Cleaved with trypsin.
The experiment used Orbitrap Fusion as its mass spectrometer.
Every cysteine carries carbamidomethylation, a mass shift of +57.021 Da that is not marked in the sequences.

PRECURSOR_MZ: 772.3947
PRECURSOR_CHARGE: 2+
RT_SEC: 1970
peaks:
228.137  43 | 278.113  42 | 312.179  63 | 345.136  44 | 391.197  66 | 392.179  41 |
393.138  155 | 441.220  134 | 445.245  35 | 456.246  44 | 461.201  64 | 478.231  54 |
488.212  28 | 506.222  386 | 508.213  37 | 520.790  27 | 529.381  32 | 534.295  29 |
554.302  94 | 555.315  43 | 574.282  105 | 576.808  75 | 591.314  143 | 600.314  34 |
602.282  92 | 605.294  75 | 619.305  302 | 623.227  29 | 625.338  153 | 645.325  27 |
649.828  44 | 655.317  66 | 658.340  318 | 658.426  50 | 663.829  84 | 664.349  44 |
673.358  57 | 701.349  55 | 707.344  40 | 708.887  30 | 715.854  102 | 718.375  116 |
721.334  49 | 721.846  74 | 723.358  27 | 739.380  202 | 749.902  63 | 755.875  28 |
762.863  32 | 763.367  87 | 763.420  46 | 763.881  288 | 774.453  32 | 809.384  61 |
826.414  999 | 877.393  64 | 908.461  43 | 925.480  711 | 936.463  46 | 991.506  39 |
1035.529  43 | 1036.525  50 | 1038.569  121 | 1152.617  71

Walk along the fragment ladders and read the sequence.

The neutral mass of the precursor (m/z 772.3947, 2+) is 1542.775 Da.

Stepping through the y ions from the C-terminus, beginning from water plus a proton (19.018):
y2 312.179: +293.161 = possibly H + R
y3 441.220: +129.041 = E
y4 554.302: +113.082 = L/I
y5 625.338: +71.036 = A
y6 739.380: +114.042 = N
y7 826.414: +87.034 = S
y8 925.480: +99.066 = V
y9 1038.569: +113.089 = L/I
y10 1152.617: +114.048 = N
The whole peptide (MH+) lies 391.17 above the last y ion, matching residues not identified by this step

b ladder from the N-terminus, baseline proton = 1.007:
b ion 392.179: +391.172 = residues not identified by this step
b ion 506.222: +114.043 = N
b ion 619.305: +113.083 = L/I
b ion 718.375: +99.070 = V

That gives (391.172 Da)NLVSNALE(293.161 Da); these steps do not settle the rest. L = Leu or Ile.

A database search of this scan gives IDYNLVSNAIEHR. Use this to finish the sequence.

IDY weighs 391.174, for the gap of 391.172.
HR weighs 293.160, for the gap of 293.161.
Total: 1542.779 Da calculated, 1542.775 Da from the precursor.

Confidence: 0.99
Peak labels: 312.179 -> y2, 441.220 -> y3, 554.302 -> y4, 625.338 -> y5, 739.380 -> y6, 826.414 -> y7, 925.480 -> y8, 1038.569 -> y9, 1152.617 -> y10, 576.808 -> y10(2+), 658.340 -> y11(2+), 715.854 -> y12(2+), 392.179 -> b3, 506.222 -> b4, 619.305 -> b5, 718.375 -> b6, 809.384 -> y7-NH3, 908.461 -> y8-NH3, 649.828 -> y11-NH3(2+), 707.344 -> y12-NH3(2+), 488.212 -> b4-H2O, 602.282 -> b5-NH3, 701.349 -> b6-NH3, 478.231 -> a4, 591.314 -> a5, 763.881 -> precursor-NH3(2+), 278.113 -> internal YN, 391.197 -> internal YNL, 393.138 -> internal DYN